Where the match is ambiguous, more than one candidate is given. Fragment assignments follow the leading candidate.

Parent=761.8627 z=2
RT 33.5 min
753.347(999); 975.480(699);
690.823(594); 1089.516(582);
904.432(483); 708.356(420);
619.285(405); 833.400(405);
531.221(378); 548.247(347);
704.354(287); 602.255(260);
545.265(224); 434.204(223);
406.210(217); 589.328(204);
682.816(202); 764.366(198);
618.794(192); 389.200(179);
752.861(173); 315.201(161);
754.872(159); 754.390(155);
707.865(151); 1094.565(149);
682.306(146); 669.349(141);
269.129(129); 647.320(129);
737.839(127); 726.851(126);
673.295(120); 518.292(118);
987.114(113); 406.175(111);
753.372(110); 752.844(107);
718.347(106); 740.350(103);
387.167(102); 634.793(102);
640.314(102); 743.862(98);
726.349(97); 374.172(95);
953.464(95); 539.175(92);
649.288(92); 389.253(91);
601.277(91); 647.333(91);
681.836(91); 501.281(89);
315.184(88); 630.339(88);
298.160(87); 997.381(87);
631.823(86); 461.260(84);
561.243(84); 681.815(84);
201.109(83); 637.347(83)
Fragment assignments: 269.129 [b4-H2O], 389.253 [y3], 406.175 [internal SGFN], 406.210 [a5], 434.204 [b5], 518.292 [y4], 531.221 [b6-NH3], 545.265 [y10^2], 548.247 [b6], 589.328 [y5], 601.277 [b7-H2O], 602.255 [b7-NH3], 618.794 [y11^2], 619.285 [b7], 647.320 [y12^2], 673.295 [b8-NH3], 681.815 [y13-H2O^2], 682.306 [y13-NH3^2], 690.823 [y13^2], 704.354 [y6], 726.349 [y14^2], 726.851 [y14^2 isotope], 752.861 [precursor-H2O^2], 753.347 [precursor-NH3^2], 833.400 [y7], 904.432 [y8], 975.480 [y9], 1089.516 [y10]
Interpretation: AASGFNAAEDAQ[Deamidated]TLR
ID confidence: almost certain, 99%
Could also be: none
Modified residues: deamidation on Q12 | Molecular formula: C63H99N19O25 | Theoretical neutral mass: 1521.7060 Da | Mass error: +3.2 ppm | Bonds covered: 12 of 14 | Protein match: Annexin A4 (ANXA4, P13214) | Location: 10-24 | Protein's organism: Bos taurus | Neutral mass: 1521.711 Da

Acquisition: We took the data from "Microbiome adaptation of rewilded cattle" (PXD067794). Sample organism: Bos taurus. Sample details: material: feces; setting: rewilded free-ranging herd, forest and coastal foraging; extract: microbial cell protein, in-gel tryptic digest. Proteolysis was carried out with trypsin. Which instrument? timsTOF Pro.